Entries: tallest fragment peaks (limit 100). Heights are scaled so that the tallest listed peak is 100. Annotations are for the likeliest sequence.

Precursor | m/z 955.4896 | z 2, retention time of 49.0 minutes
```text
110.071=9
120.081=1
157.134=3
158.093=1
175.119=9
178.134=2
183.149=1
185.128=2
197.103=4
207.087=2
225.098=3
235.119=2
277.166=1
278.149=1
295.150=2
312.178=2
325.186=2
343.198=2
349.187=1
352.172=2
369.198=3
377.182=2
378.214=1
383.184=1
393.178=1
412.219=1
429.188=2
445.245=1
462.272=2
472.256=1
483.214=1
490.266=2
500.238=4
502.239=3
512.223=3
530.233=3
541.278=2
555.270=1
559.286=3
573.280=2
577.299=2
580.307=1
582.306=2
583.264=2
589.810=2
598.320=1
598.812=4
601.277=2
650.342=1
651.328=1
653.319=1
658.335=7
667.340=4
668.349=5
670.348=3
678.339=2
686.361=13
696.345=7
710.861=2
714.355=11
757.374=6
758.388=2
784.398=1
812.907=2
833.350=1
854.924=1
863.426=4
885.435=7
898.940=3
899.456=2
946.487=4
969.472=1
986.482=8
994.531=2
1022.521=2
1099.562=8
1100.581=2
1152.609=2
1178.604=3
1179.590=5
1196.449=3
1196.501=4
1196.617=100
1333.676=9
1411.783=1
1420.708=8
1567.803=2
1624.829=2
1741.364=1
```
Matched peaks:
| m/z | ion |
|---|---|
| 175.119 | y(1) +R |
| 312.178 | y(2) +H |
| 369.198 | y(3) +G |
| 500.238 | y(4) +M |
| 670.348 | y(6) +AV |
| 757.374 | y(7) +S |
| 885.435 | y(8) +Q |
| 986.482 | y(9) +T |
| 1099.562 | y(10) +L |
| 1196.617 | y(11) +P |
| 598.812 | y(11)++ |
| 1333.676 | y(12) +H |
| 667.340 | y(12)++ |
| 1420.708 | y(13) +S |
| 710.861 | y(13)++ |
| 784.398 | y(14)++ +F |
| 812.907 | y(15)++ +G |
| 863.426 | y(16)++ +T |
| 898.940 | y(17)++ +A |
| 185.128 | b(2) +LA |
| 343.198 | b(4) +TG |
| 490.266 | b(5) +F |
| 577.299 | b(6) +S |
| 714.355 | b(7) +H |
| 158.093 | y(1)-NH3 |
| 295.150 | y(2)-NH3 |
| 352.172 | y(3)-NH3 |
| 483.214 | y(4)-NH3 |
| 653.319 | y(6)-NH3 |
| 541.278 | y(10)-H2O++ |
| 1178.604 | y(11)-H2O |
| 1179.590 | y(11)-NH3 |
| 589.810 | y(11)-H2O++ |
| 658.335 | y(12)-H2O++ |
| 854.924 | y(16)-NH3++ |
| 325.186 | b(4)-H2O |
| 472.256 | b(5)-H2O |
| 559.286 | b(6)-H2O |
| 696.345 | b(7)-H2O |
| 157.134 | a(2) |
| 462.272 | a(5) |
| 686.361 | a(7) |
| 946.487 | prec-H2O++ |
| 197.103 | int SH-CO |
| 207.087 | int SH-H2O |
| 225.098 | int SH |
| 235.119 | int HP |
| 377.182 | int ATGF |
| 393.178 | int TGFS |
| 429.188 | int GFSH |
| 598.320 | int PLTQSA |
| 110.071 | imm H |
| 120.081 | imm F |
Ranking: {"LATGFSHPLTQSAVMGHR": "99%"}
Precursor error: +0.9 ppm; Bond coverage: 16 of 17; From protein: Cytochrome b-245 chaperone 1 (CYBC1, Q9BQA9); Position in protein: 130-147; Precursor neutral mass: 1908.965 Da; Order not fixed by the main ion series: A13-V14

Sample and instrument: Source species: Homo sapiens. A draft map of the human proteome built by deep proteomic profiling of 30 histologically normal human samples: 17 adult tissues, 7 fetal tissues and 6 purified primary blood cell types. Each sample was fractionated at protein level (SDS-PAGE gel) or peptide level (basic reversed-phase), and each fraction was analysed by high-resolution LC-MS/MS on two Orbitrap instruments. Digestion of the proteins employed trypsin. Precursor fragmentation: HCD.